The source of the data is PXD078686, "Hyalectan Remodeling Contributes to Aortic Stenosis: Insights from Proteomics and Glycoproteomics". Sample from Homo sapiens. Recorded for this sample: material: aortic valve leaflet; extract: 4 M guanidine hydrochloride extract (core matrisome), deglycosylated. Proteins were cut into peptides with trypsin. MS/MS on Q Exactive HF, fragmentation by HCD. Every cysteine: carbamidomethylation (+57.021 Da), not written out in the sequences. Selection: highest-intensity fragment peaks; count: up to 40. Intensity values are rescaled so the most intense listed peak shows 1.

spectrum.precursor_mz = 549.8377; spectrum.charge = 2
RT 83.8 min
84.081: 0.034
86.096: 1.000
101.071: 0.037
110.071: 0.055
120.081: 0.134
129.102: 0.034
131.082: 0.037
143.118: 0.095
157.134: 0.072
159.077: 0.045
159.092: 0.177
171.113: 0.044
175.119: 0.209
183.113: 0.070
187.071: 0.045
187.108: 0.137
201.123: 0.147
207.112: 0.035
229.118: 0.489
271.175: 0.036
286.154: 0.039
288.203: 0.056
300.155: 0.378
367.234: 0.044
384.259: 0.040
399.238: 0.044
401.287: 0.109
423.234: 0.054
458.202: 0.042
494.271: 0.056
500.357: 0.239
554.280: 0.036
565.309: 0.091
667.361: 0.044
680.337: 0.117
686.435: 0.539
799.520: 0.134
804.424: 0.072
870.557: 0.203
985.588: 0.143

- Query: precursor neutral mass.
  1097.661 Da, obtained as 2 × (m/z − 1.00728).

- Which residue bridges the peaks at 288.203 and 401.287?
  The gap is 113.084, which matches leucine or isoleucine (L/I), residue mass 113.084.

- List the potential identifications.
  * LDALWVLLR (99%)

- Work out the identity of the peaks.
  86.096 (Imm-L/I), 159.077 (int DA-CO), 159.092 (Imm-W), 175.119 (y1), 187.071 (int DA), 201.123 (a2), 229.118 (b2), 271.175 (y2-NH3), 286.154 (int WV), 288.203 (y2), 300.155 (b3), 384.259 (y3-NH3), 399.238 (int LWV), 401.287 (y3), 500.357 (y4), 686.435 (y5), 799.520 (y6), 870.557 (y7), 985.588 (y8)
Probable second peptide in the scan: DVWGIEGPIDAAFTR (3+, m/z 549.61): 423.234 (y3), 458.202 (b4), 494.271 (y4), 565.309 (y5), 680.337 (y6)